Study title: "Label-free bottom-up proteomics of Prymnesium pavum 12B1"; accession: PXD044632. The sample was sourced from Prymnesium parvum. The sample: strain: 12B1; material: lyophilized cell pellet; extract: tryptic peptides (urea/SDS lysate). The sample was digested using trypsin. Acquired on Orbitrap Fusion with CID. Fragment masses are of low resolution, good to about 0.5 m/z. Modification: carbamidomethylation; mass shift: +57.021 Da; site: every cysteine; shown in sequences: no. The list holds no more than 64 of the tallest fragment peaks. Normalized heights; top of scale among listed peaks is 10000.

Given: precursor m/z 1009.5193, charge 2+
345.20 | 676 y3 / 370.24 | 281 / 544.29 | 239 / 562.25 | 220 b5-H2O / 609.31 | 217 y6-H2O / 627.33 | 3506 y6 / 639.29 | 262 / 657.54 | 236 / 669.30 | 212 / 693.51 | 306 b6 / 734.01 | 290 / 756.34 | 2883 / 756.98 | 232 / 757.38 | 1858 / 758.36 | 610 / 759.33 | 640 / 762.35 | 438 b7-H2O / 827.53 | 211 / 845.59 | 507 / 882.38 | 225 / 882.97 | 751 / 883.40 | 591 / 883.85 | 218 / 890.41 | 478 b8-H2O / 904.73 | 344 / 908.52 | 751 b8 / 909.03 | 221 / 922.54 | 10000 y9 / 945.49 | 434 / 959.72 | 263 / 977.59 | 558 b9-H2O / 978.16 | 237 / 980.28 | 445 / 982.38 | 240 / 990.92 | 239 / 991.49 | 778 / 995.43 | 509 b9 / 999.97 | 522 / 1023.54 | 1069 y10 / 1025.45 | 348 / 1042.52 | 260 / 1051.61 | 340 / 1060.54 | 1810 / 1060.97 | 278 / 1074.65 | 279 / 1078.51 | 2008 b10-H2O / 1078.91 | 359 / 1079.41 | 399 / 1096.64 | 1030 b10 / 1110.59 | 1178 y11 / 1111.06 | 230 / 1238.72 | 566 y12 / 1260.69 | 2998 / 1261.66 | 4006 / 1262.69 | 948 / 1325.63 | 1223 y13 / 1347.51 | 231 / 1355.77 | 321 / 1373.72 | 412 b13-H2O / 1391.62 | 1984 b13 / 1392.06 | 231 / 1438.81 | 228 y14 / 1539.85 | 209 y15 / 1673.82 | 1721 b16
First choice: TYTLTLSQSTPPTPGQPTK, 99%
Chemical formula: C89H144N22O31
Theoretical neutral mass: 2017.0368 Da
Mass error: -6.3 ppm
Matched intensity: 52%
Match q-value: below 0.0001
Organism: Prymnesium parvum
Precursor neutral mass: 2017.024 Da
Residues the ladder does not order: T1-L4, P11-T13, P14-Q16, P17-K19